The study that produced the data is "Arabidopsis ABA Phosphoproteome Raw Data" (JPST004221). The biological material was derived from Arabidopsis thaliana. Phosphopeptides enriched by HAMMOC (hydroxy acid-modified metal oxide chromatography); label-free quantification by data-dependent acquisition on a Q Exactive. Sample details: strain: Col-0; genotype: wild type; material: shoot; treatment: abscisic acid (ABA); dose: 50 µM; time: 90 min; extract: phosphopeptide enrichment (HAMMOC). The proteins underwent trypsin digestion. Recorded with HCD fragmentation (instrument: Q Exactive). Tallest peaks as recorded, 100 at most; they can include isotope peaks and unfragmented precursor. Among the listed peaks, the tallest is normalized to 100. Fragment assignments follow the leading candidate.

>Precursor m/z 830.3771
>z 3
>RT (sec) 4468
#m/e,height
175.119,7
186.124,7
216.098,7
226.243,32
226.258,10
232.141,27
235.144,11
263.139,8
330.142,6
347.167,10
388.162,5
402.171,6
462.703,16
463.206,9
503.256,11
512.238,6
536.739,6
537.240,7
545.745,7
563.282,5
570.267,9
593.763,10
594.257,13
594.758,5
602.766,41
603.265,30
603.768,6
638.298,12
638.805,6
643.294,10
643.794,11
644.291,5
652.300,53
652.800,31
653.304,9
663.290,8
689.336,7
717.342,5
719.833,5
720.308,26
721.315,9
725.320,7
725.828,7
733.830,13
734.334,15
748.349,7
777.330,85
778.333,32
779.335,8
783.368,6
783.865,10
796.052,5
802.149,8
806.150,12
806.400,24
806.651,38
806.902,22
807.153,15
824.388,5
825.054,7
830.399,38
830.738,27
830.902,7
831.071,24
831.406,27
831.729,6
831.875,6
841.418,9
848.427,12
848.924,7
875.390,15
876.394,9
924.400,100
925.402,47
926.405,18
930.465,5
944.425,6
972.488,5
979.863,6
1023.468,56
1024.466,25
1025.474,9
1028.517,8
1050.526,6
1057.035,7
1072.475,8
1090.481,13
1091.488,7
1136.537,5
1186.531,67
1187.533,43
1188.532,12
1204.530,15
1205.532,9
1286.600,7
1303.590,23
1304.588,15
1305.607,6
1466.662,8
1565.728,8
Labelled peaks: y1 (175.119) | y2 (232.141) | y3 (347.167) | y5 (503.256) | y6 (663.290) | y7 (720.308) | y8 (777.330) | y9 (924.400) | y9^2 (462.703) | y10 (1023.468) | y10^2 (512.238) | y11 (1186.531) | y11^2 (593.763) | b3 (388.162) | b8 (875.390) | b10 (1090.481) | b10^2 (545.745) | b11 (1204.530) | b11^2 (602.766) | b12 (1303.590) | b12^2 (652.300) | b13 (1466.662) | b13^2 (733.830) | b14 (1565.728) | b14^2 (783.368) | y3-NH3 (330.142) | b5-H2O (570.267) | b10-H2O (1072.475) | b10-H2O^2 (536.739) | b11-NH3^2 (594.257) | b12-NH3^2 (643.794) | b13-NH3^2 (725.320) | internal-SQ (216.098) | internal-VY-CO (235.144) | internal-VY (263.139) | y9^2 iso1 (463.206) | b10-H2O^2 iso1 (537.240) | b11-NH3^2 iso1 (594.758) | b11^2 iso1 (603.265) | b11^2 iso2 (603.768) | b12-NH3^2 iso1 (644.291) | b12^2 iso1 (652.800) | b12^2 iso2 (653.304) | y7 iso1 (721.315) | b13-NH3^2 iso1 (725.828) | b13^2 iso1 (734.334) | y8 iso1 (778.333) | y8 iso2 (779.335) | b14^2 iso1 (783.865) | b8 iso1 (876.394) | y9 iso1 (925.402) | y9 iso2 (926.405) | y10 iso1 (1024.466) | y10 iso2 (1025.474) | b10 iso1 (1091.488) | y11 iso1 (1187.533) | y11 iso2 (1188.532) | b11 iso1 (1205.532) | b12 iso1 (1304.588)
Call: SYHSITADSQNVYVFGGC[Carbamidomethyl]GVDGR (very high, 99%)
PTMs: carbamidomethylation on C18; Formula: C106H157N31O37S; Share of listed intensity explained: 70%; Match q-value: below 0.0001; Stretches of unproven order: S1-H3, S4-D8, S9-Q10, G19-V20